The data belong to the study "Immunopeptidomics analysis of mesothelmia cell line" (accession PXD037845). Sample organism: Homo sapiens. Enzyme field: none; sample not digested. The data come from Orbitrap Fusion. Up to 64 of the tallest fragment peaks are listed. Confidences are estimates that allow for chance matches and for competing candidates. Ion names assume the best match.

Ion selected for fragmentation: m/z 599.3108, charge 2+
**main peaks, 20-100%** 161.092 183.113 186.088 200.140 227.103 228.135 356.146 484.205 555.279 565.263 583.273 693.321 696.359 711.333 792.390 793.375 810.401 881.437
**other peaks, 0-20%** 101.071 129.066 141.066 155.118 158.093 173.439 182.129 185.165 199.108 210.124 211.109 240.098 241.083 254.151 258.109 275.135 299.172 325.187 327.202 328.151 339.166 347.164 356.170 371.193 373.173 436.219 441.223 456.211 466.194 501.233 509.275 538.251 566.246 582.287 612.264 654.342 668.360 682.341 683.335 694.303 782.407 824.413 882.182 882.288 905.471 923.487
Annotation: 101.071 is a1, 158.093 is int. NA-28, 161.092 is y2, 186.088 is int. NA, 199.108 is int. PE-28, 200.140 is a2, 210.124 is b2-18, 211.109 is b2-17, 227.103 is int. PE, 228.135 is b2, 258.109 is y3-17, 275.135 is y3, 299.172 is int. LNA, 325.187 is b3, 327.202 is int. VLN, 356.146 is int. PEE, 371.193 is y4-17, 436.219 is b4-18, 484.205 is int. PEEQ, 555.279 is a5, 565.263 is b5-18, 566.246 is b5-17, 583.273 is b5, 683.335 is a6, 693.321 is b6-18, 694.303 is b6-17, 696.359 is int. PEEQVL, 711.333 is b6, 782.407 is a7, 792.390 is b7-18, 793.375 is b7-17, 810.401 is b7, 905.471 is b8-18, 923.487 is b8
Leading candidate: QVPEEQVLNAA (99%)
Modifications: none
Elemental formula: C51H84N14O19
Theoretical neutral mass: 1196.6037 Da
Share of listed intensity explained: 79%
From protein: Protein phosphatase 1 regulatory subunit 35 (PPP1R35, Q8TAP8)
Protein positions: 168-178
Protein's organism: Homo sapiens
Stretches of unproven order: Q1-V2